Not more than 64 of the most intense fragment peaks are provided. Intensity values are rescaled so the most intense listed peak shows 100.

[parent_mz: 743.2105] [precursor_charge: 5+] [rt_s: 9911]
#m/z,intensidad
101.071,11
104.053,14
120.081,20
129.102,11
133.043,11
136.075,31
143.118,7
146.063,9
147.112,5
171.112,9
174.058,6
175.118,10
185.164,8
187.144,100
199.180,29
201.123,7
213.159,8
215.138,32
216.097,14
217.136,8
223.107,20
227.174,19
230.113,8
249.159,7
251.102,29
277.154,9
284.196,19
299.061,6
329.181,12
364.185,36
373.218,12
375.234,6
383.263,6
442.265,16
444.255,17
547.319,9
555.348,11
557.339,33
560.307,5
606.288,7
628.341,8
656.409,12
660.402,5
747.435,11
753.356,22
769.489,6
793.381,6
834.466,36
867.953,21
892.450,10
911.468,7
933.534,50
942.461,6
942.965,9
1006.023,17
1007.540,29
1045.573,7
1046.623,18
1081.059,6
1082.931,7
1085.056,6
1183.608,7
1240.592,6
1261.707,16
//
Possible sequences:
- TLSYLLPAIVHINHQPFLERGDGPIC[Carbamidomethyl]LVLAPTR via the M+1 peak 0.90
PTMs: carbamidomethylation on C26
Elemental formula: C170H272N46O45S
Calculated monoisotopic mass: 3710.0130 Da
Intensity explained: 40%
From protein: Probable ATP-dependent RNA helicase DDX5 (DDX5, P17844)
Residues the ladder does not order: T1-L2, S3-Y4, P7-C26, P31-T32
Ions assigned: 101.071 is Q immonium, 120.081 is F immonium, 133.043 is C(cam) immonium, 136.075 is Y immonium, 175.118 is y1, 187.144 is a2, 215.138 is b2, 284.196 is int(AIV), 364.185 is int(LSY), 373.218 is y3, 444.255 is y4, 557.339 is y5, 560.307 is b5-H2O, 656.409 is y6, 769.489 is y7, 1007.540 is y27+++, 1082.931 is y29+++

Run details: Organism of origin: Homo sapiens. Digestion: trypsin. Fragmentation: HCD.